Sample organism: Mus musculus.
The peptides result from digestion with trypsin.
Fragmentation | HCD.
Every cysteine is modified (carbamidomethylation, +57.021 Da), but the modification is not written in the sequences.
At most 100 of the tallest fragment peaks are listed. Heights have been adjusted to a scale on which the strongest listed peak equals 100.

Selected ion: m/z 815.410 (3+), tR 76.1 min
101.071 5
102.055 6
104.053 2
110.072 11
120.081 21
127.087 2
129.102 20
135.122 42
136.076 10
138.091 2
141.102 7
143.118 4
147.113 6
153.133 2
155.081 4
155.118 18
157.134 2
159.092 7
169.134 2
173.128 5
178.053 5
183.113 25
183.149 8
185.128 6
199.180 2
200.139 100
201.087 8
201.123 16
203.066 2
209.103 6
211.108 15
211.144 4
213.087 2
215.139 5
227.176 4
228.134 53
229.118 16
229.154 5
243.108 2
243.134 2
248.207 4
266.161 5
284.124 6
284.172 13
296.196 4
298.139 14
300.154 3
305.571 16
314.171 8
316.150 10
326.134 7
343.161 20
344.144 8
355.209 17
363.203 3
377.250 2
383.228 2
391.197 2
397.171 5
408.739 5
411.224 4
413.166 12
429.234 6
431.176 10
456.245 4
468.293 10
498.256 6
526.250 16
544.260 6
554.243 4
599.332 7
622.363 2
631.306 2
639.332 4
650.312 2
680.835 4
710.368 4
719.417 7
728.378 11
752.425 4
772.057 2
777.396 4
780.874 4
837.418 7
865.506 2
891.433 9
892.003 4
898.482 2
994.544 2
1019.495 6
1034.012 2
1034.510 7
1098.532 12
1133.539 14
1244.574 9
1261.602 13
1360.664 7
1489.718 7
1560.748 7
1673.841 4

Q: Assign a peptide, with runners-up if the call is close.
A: NLDLDSIIAEVQNQYEMIAHK, 99%

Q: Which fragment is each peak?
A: 101.071 is Imm-Q, 102.055 is Imm-E, 104.053 is Imm-M, 110.072 is Imm-H, 129.102 is y1-H2O, 136.076 is Imm-Y, 147.113 is y1, 157.134 is internal-IA-CO, 173.128 is internal-SI-CO, 183.113 is internal-SI-H2O, 185.128 is internal-IA, 199.180 is internal-II-CO, 200.139 is a2, 201.087 is internal-AE, 201.123 is internal-SI, 203.066 is internal-DS, 209.103 is internal-AH, 211.108 is b2-NH3, 227.176 is internal-II, 228.134 is b2, 229.118 is internal-LD, 243.108 is internal-QN, 266.161 is y2-H2O, 284.172 is y2, 298.139 is internal-LDS-H2O, 300.154 is internal-AEV, 314.171 is internal-IAE, 316.150 is internal-LDS, 326.134 is b3-NH3, 343.161 is b3, 344.144 is internal-DLD, 355.209 is y3, 429.234 is internal-LDSI, 431.176 is internal-DLDS, 456.245 is b4, 468.293 is y4, 554.243 is b5-NH3, 599.332 is y5, 631.306 is y10(2+), 680.835 is y11(2+), 710.368 is y6-H2O, 728.378 is y6, 777.396 is y20(3+), 780.874 is y13(2+), 837.418 is y14(2+), 891.433 is y7, 1019.495 is y8, 1133.539 is y9, 1244.574 is y10-NH3, 1261.602 is y10, 1360.664 is y11, 1489.718 is y12, 1560.748 is y13, 1673.841 is y14